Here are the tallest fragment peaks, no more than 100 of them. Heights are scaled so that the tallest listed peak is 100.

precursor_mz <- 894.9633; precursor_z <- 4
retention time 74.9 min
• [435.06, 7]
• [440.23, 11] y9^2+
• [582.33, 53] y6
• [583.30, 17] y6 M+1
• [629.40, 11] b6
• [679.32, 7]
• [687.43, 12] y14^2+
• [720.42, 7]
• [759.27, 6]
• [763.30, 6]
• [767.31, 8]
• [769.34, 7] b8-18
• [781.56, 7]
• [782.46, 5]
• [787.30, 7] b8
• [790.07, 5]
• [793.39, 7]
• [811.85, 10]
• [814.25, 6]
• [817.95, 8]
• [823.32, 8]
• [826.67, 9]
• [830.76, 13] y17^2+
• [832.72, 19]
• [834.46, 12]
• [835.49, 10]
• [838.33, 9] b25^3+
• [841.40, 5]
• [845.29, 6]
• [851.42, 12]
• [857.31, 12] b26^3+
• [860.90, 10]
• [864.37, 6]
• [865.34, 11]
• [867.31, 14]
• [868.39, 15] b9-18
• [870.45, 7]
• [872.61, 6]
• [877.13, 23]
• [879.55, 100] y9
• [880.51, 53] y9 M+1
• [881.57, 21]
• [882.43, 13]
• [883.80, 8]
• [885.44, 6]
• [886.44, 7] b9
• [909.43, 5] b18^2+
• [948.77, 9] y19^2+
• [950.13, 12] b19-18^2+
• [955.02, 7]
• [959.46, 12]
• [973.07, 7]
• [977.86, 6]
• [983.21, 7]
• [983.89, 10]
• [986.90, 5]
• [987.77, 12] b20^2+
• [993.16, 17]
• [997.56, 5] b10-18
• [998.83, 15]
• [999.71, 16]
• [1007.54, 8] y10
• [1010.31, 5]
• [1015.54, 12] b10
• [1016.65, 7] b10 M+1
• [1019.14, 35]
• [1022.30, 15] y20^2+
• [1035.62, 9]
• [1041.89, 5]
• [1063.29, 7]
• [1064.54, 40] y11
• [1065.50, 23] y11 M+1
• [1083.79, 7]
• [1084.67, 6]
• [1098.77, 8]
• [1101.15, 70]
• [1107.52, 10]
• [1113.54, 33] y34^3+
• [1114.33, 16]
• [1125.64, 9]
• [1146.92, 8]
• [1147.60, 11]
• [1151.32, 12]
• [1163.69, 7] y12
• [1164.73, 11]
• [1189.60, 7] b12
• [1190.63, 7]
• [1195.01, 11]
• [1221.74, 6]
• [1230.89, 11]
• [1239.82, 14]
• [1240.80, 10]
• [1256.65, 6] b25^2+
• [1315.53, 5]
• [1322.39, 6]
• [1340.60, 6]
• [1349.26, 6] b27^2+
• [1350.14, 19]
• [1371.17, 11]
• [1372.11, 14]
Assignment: HTFSGVASVESSSGEAFHVGKTPIVGQPSIPGGPVR at M+1 - 90%
Modifications: none; Elemental formula: C158H247N45O50; Calculated mass: 3574.8168 Da; Cleavages seen: 17 of 35; Taxon: Bos taurus; Observed mass: 3575.824 Da (M+1 peak)

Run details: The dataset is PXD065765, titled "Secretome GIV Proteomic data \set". The origin of the sample is Grouper iridovirus. The peptides come from proteins digested with trypsin. Mass spectrometer LTQ Orbitrap Velos, fragmentation CID. Fragments were measured at unit resolution, so match them within 0.5 m/z.